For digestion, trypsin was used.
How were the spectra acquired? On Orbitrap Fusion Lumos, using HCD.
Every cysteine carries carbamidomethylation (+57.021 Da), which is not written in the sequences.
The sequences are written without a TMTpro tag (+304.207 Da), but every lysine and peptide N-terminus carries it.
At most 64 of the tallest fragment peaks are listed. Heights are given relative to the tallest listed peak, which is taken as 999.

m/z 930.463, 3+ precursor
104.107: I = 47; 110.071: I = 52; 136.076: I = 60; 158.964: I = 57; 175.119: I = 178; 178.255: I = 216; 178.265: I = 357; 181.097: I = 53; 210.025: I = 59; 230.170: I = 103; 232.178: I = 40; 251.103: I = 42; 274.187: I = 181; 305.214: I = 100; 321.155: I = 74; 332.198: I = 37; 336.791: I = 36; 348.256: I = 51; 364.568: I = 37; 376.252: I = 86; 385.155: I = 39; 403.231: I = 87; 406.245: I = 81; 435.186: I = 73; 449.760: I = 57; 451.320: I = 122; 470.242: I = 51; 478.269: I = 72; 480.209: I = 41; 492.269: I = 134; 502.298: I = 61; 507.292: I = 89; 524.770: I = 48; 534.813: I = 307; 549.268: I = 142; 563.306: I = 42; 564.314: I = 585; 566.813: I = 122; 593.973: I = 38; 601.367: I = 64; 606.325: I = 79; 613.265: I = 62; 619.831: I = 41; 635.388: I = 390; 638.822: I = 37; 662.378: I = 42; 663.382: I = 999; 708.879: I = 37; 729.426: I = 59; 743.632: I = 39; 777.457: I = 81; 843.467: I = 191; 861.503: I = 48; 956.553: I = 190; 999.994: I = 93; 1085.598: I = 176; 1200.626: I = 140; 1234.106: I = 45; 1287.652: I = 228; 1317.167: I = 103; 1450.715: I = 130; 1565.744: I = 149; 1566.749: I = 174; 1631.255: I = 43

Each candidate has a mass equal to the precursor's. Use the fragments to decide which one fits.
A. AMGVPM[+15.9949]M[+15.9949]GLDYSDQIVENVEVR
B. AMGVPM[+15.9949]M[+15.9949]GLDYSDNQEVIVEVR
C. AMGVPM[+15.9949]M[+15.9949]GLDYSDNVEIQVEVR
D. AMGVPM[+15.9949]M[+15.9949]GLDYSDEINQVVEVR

AMGVPM[+15.9949]M[+15.9949]GLDYSDEINQVVEVR, choice D. Matched b and y ions: 13 for A, 13 for B, 13 for C and 17 for D.

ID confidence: fairly confident
Fragment assignments: 175.119 [y1 +R] | 274.187 [y2 +V] | 403.231 [y3 +E] | 502.298 [y4 +V] | 601.367 [y5 +V] | 729.426 [y6 +Q] | 843.467 [y7 +N] | 956.553 [y8 +I] | 1085.598 [y9 +E] | 1200.626 [y10 +D] | 1287.652 [y11 +S] | 1450.715 [y12 +Y] | 1565.744 [y13 +D] | 376.252 [b1 +A] | 507.292 [b2 +M] | 564.314 [b3 +G] | 663.382 [b4 +V] | 348.256 [a1] | 635.388 [a4] | 251.103 [YS internal] | 136.076 [immonium Y] | 305.214 [intact tag] | 1566.749 [y13 13C]